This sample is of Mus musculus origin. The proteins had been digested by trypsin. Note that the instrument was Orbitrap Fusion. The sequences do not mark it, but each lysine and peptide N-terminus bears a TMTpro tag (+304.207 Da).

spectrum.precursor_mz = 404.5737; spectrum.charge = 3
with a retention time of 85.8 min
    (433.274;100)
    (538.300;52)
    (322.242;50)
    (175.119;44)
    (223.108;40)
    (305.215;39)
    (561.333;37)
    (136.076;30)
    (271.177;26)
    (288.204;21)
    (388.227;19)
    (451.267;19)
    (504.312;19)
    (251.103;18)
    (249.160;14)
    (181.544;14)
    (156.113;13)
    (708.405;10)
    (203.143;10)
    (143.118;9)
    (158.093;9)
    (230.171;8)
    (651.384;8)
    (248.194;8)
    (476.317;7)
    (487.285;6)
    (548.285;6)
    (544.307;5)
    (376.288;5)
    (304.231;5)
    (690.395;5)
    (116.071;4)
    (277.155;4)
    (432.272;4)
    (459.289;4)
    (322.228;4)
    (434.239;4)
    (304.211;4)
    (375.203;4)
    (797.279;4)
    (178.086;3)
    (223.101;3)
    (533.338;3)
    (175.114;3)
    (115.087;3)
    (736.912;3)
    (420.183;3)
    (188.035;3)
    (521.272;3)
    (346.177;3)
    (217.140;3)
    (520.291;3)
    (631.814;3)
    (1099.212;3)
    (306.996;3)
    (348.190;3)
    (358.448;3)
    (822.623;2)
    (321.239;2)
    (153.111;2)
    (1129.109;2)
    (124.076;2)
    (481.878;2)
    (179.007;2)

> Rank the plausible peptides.
QAGLSYIR, probability 99%

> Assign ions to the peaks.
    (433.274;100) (b1)
    (538.300;52) (y4)
    (322.242;50) (unknown)
    (175.119;44) (y1)
    (223.108;40) (SY-28 internal)
    (305.215;39) (whole tag)
    (561.333;37) (b3)
    (136.076;30) (imm. Y)
    (271.177;26) (y2-17)
    (288.204;21) (y2)
    (388.227;19) (unknown)
    (451.267;19) (y3)
    (504.312;19) (b2)
    (251.103;18) (SY internal)
    (249.160;14) (YI-28 internal)
    (181.544;14) (unknown)
    (156.113;13) (unknown)
    (708.405;10) (y6)
    (203.143;10) (unknown)
    (143.118;9) (unknown)
    (158.093;9) (y1-17)
    (230.171;8) (unknown)
    (651.384;8) (y5)
    (248.194;8) (unknown)
    (476.317;7) (a2)
    (487.285;6) (b2-17)
    (548.285;6) (unknown)
    (544.307;5) (b3-17)
    (376.288;5) (unknown)
    (304.231;5) (unknown)
    (690.395;5) (y6-18)
    (116.071;4) (unknown)
    (277.155;4) (YI internal)
    (432.272;4) (unknown)
    (459.289;4) (unknown)
    (322.228;4) (unknown)
    (434.239;4) (y3-17)
    (304.211;4) (unknown)
    (375.203;4) (unknown)
    (797.279;4) (unknown)
    (178.086;3) (unknown)
    (223.101;3) (unknown)
    (533.338;3) (a3)
    (175.114;3) (unknown)
    (115.087;3) (unknown)
    (736.912;3) (unknown)
    (420.183;3) (unknown)
    (188.035;3) (unknown)
    (521.272;3) (y4-17)
    (346.177;3) (unknown)
    (217.140;3) (unknown)
    (520.291;3) (y4-18)
    (631.814;3) (unknown)
    (1099.212;3) (unknown)
    (306.996;3) (unknown)
    (348.190;3) (unknown)
    (358.448;3) (unknown)
    (822.623;2) (unknown)
    (321.239;2) (unknown)
    (153.111;2) (unknown)
    (1129.109;2) (unknown)
    (124.076;2) (unknown)
    (481.878;2) (unknown)
    (179.007;2) (unknown)

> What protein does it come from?
ATP synthase F(1) complex subunit epsilon, mitochondrial (Atp5f1e, P56382), residues 7 to 14.

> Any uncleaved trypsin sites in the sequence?
It has none.

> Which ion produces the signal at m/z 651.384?
m/z 651.384 is y5: the last 5 residues (LSYIR), charge 1+.